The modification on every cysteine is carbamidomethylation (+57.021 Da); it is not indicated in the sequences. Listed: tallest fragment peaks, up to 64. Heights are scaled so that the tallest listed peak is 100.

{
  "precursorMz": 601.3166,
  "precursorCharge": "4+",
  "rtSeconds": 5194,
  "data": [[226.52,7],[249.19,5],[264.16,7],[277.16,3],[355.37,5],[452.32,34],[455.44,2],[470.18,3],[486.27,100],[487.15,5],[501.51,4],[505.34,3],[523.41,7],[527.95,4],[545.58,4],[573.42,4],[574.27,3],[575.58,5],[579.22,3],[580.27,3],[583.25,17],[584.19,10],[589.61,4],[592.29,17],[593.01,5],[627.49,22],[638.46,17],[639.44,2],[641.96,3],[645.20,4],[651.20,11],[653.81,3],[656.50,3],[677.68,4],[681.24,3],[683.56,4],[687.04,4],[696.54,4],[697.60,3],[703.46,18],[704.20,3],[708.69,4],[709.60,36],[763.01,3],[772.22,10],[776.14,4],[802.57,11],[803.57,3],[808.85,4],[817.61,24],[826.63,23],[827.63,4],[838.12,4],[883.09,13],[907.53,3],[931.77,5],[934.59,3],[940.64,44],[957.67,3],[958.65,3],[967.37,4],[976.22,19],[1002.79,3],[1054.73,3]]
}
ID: YIALVHGNIPHDYGTIDAPIGR[+10.0083]
Match probability: 90%
Chemical formula: C103[13C]6H166N26[15N]4O31
Monoisotopic mass: 2401.2418 Da
Taxon: Staphylococcus aureus
Observed mass: 2401.237 Da
Stretches of unproven order: Y1-I2, A3-G14, I20-R22
Marked peaks:
* 355.37 = y3+
* 452.32 = y4+
* 523.41 = y5+
* 638.46 = y6+
* 709.60 = y20+++
* 277.16 = b2+
* 776.14 = b14++
* 826.63 = b15++
* 883.09 = b16++
* 940.64 = b17++
* 627.49 = b17+++
* 976.22 = b18++
* 651.20 = b18+++
* 817.61 = b15-H2O++
* 249.19 = a2+
* 639.44 = y6+ iso1

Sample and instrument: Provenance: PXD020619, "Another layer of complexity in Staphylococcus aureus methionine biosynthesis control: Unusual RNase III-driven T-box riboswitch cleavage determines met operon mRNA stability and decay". Organism(s): Staphylococcus aureus subsp. aureus str. Newman. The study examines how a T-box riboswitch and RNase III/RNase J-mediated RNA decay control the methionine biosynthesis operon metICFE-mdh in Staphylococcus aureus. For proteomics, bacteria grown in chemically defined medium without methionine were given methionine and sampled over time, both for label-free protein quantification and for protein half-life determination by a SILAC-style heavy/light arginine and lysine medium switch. Enzymatic digestion was performed using trypsin. These are CID spectra. MS2 resolution: low (0.5 m/z tolerance).